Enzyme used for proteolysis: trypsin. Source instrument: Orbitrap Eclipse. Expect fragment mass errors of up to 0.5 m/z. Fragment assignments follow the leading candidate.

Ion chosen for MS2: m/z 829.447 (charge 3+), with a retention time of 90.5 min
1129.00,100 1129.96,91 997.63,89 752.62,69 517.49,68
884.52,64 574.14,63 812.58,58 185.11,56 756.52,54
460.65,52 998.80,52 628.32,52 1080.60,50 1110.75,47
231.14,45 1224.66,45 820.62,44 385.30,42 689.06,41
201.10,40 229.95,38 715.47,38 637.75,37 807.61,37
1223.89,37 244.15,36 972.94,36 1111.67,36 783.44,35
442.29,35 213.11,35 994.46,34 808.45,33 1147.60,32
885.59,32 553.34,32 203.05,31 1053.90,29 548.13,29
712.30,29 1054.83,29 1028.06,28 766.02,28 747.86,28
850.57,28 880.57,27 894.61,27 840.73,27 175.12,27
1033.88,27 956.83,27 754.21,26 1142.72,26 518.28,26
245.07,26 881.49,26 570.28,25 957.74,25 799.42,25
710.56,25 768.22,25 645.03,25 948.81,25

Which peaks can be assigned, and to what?
175.12,y1 +R
385.30,y3 +LP
628.32,y5 +QD
756.52,y6 +Q
884.52,y7 +Q
997.63,y8 +L
1110.75,y9 +I
1223.89,y10 +L
972.94,y16²⁺
1129.00,y19²⁺ +PSQ
231.14,b2 +ET
689.06,b12²⁺
994.46,b17²⁺
213.11,b2-H2O
885.59,y7+i
998.80,y8+i
1111.67,y9+i

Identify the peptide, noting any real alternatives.
ETPSQEELVHLLILQQQDLPR (prob. 99%)

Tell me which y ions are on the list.
y1, y3, y5, y6, y7, y8, y9, y10, y16 and y19.